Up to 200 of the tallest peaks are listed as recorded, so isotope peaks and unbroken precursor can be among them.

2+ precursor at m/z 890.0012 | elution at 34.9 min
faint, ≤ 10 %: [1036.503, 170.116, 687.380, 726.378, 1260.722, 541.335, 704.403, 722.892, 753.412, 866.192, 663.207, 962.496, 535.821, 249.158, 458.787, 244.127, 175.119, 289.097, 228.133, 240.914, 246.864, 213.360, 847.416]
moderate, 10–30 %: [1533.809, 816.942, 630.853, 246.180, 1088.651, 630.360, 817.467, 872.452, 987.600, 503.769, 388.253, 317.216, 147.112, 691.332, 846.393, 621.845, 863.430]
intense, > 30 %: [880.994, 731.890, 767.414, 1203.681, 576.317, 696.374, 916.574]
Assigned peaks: 147.112 (y1 +K) | 246.180 (y2 +V) | 317.216 (y3 +A) | 388.253 (y4 +A) | 576.317 (y6 +GM) | 691.332 (y7 +N(+0.98)) | 863.430 (y9 +AT) | 962.496 (y10 +V) | 916.574 (b8) | 458.787 (b8++) | 987.600 (b9 +A) | 1088.651 (b10 +T) | 1203.681 (b11 +N(+0.98)) | 630.853 (b12++ +G) | 696.374 (b13++ +M) | 731.890 (b14++ +A) | 1533.809 (b15 +A) | 767.414 (b15++) | 816.942 (b16++ +V) | 846.393 (y9-NH3) | 687.380 (b6-NH3) | 535.821 (b10-H2O++) | 621.845 (b12-H2O++) | 722.892 (b14-H2O++) | 880.994 (precursor-H2O++)
Match: RPIHSILVATN(+0.98)GMAAVK - very strong
PTMs: deamidation on N11
Chemical formula: C78H135N23O22S
Monoisotopic mass: 1777.9873 Da
Precursor mass error: +0.3 ppm
Matched intensity: 79%
Cleavages seen: 10 of 16
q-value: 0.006
Measured neutral mass: 1777.988 Da
Order not shown by the fragments: R1-L7

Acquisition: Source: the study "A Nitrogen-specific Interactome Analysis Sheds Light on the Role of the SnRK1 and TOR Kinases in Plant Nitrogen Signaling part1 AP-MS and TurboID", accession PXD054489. Sample from Arabidopsis thaliana. The study maps nitrogen-dependent interactomes of the SnRK1 and TOR kinase complexes in Arabidopsis PSB-D cell suspension cultures. Bait fusions were analysed by GSrhino affinity purification or TurboID proximity labeling, in triplicate, under 48 h nitrogen starvation or after 1 mM KNO3 repletion (15 min or 1 h), with wild-type or GFP-TurboID negative controls. Recorded for this sample: strain: PSB-D cell culture; material: cell suspension culture cells. The digestion used trypsin. What were the spectra measured on? Q Exactive.